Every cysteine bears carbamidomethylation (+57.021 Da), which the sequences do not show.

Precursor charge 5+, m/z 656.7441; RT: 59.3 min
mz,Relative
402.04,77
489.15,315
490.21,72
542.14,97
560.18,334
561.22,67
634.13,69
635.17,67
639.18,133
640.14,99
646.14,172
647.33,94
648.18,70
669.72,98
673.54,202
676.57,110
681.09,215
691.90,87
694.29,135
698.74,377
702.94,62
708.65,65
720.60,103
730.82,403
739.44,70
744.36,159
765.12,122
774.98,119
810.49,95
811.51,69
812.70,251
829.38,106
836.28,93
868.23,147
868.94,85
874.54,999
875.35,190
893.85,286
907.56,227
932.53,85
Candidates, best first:
1) VLEELHKAEDSLLAADETAAKAEADVASLNR	90%
PTMs: none | Chemical formula: C139H231N39O52 | Monoisotopic mass: 3278.6630 Da | Matched intensity: 40% | Bond coverage: 10 of 30 | Protein's organism: Mus musculus | Precursor neutral mass: 3278.684 Da | Order not fixed by the main ion series: V1-L13, T18-E23, S28-R31
Fragment annotation: [(489.15, "y4"), (490.21, "y4+i"), (560.18, "y5"), (561.22, "y5+i"), (739.44, "b13^2"), (774.98, "b14^2"), (810.49, "b15^2"), (812.70, "b23^3"), (836.28, "b24^3"), (868.23, "b16^2"), (874.54, "b25^3"), (932.53, "b17^2")]

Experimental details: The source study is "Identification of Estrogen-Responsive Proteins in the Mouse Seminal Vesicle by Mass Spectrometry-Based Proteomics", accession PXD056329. This sample is of Mus musculus origin. Recorded for this sample: strain: CD-1; material: seminal vesicle; health: orchidectomized; treatment: vehicle (corn oil); time: 5 days daily injection, 24 h after last dose. Digestion protease: trypsin. Instrument of acquisition: LTQ Orbitrap Velos. Fragments were measured at unit resolution, so match them within 0.5 m/z.